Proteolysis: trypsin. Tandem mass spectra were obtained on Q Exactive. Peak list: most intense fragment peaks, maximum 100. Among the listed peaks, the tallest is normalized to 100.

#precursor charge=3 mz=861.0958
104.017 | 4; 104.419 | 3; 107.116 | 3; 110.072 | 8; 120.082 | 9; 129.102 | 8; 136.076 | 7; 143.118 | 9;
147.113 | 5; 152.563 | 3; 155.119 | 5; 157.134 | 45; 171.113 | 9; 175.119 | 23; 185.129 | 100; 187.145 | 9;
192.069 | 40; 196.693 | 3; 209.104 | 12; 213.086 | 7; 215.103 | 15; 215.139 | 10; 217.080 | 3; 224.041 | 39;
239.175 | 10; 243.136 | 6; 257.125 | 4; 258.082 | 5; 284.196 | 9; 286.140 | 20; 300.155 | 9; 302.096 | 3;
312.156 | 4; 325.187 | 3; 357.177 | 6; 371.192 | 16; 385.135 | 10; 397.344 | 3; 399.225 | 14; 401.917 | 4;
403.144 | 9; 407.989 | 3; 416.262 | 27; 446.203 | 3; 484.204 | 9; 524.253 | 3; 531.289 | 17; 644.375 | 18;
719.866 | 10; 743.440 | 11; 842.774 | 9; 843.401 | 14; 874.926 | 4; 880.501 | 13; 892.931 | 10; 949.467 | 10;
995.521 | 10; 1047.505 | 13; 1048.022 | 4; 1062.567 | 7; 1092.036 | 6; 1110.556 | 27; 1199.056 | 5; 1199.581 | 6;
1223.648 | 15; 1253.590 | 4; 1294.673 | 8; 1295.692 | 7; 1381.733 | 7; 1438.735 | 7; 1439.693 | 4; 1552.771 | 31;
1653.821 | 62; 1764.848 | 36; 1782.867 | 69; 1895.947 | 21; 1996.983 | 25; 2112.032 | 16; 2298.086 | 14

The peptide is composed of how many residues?
Its length is 24 residues.

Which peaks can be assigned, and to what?
175.119,y1
416.262,y3
531.289,y4
644.375,y5
743.440,y6
880.501,y7
995.521,y8
1110.556,y9
1223.648,y10
1294.673,y11
1438.735,y13
719.866,y13^2
1552.771,y14
1653.821,y15
1782.867,y16
1895.947,y17
1996.983,y18
2112.032,y19
1092.036,y20^2
2298.086,y21
185.129,b2
284.196,b3
399.225,b4
1764.848,y16-18
1047.505,y19-18^2
157.134,a2
143.118,internal-AV-28
171.113,internal-AV
187.145,internal-TI-28
215.103,internal-VD
215.139,internal-TI
243.136,internal-IE
286.140,internal-AVD
300.155,internal-AID
302.096,internal-DAD
357.177,internal-IDQ
403.144,internal-DADT
110.072,immonium H

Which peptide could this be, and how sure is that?
LAVDADTIETNGSAIDDHVIDQIR (confidence 0.99)

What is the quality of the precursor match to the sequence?
Computed m/z 861.0962, giving -0.5 ppm error.

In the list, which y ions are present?
y1, y3, y4, y5, y6, y7, y8, y9, y10, y11, y13, y14, y15, y16, y17, y18, y19, y20 and y21.

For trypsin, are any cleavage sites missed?
No.